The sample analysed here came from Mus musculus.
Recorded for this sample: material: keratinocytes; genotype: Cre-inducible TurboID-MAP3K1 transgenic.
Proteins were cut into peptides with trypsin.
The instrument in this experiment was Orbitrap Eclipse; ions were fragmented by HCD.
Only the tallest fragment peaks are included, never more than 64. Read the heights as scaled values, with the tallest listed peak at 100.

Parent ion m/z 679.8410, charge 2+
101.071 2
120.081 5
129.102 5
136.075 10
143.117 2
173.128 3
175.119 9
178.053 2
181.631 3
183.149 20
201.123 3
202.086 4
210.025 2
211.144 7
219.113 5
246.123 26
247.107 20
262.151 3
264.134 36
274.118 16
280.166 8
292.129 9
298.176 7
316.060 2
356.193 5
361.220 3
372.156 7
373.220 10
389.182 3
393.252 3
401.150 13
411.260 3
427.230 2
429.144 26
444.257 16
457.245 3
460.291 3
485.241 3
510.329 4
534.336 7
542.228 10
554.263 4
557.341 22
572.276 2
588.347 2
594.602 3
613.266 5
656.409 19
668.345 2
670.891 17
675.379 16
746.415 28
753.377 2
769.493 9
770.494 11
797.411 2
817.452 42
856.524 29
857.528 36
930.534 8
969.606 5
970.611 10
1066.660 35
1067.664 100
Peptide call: C(pyrocam)GDLLAASQVVSR [70%]
Peak identities: y1 at 175.119 | y2 at 262.151 | y3 at 361.220 | y4 at 460.291 | y5 at 588.347 | y6 at 675.379 | y7 at 746.415 | y8 at 817.452 | y9 at 930.534 | b3 at 316.060 | b4 at 429.144 | b5 at 542.228 | b6 at 613.266 | a4 at 401.150 | immonium Q at 101.071